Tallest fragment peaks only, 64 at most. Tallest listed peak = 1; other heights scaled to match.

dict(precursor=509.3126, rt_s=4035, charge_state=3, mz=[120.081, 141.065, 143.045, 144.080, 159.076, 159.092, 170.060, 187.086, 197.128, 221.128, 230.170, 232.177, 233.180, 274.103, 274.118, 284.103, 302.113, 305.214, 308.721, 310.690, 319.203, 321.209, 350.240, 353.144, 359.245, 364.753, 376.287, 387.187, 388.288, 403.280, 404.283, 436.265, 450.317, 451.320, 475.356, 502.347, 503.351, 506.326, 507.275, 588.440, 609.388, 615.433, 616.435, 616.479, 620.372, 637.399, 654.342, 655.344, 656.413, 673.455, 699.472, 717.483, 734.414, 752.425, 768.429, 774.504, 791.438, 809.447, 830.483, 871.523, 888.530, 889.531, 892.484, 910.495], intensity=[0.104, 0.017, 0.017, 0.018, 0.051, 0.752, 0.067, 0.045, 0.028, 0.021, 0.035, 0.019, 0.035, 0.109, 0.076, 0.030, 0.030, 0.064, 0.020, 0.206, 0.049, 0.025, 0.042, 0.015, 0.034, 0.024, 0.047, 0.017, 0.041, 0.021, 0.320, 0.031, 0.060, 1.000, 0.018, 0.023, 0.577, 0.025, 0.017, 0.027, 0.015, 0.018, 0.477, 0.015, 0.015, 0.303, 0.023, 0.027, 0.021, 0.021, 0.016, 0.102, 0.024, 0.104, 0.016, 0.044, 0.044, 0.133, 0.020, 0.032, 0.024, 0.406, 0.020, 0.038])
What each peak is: {"141.065": "int. TG-H2O", "159.076": "int. TG", "159.092": "imm W", "274.103": "int. TGD", "274.118": "int. DW-CO", "302.113": "int. DW", "305.214": "whole tag", "310.690": "y2-NH3++", "319.203": "y2++", "376.287": "a1", "387.187": "int. LTGD", "404.283": "b1", "451.320": "y1", "475.356": "a2", "503.351": "b2", "588.440": "a3", "616.435": "b3", "620.372": "y2-NH3", "637.399": "y2", "699.472": "b4-H2O", "717.483": "b4", "734.414": "y3-H2O", "752.425": "y3", "774.504": "b5", "791.438": "y4-H2O", "809.447": "y4", "871.523": "b6-H2O", "889.531": "b6", "892.484": "y5-H2O", "910.495": "y5"}
Proposed sequence: (+304.21)-VVLTGDWK(+304.21) (confidence 99%)
Chemical formula: C59[13C]14H118N12[15N]4O18; Calculated mass: 1524.9161 Da; Precursor error: -0.1 ppm; Backbone bonds with an ion: 7 of 7; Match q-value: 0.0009; Organism: Mus musculus; Measured neutral mass: 1524.916 Da

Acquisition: Source organism: Mus musculus. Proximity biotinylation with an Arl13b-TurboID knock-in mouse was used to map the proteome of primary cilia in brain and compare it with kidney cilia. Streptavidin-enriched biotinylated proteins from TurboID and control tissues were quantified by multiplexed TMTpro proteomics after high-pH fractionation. Sample conditions: extract: streptavidin-enriched biotinylated proteins; fraction: fraction 9. Digestion enzyme: trypsin. Fragmented by HCD.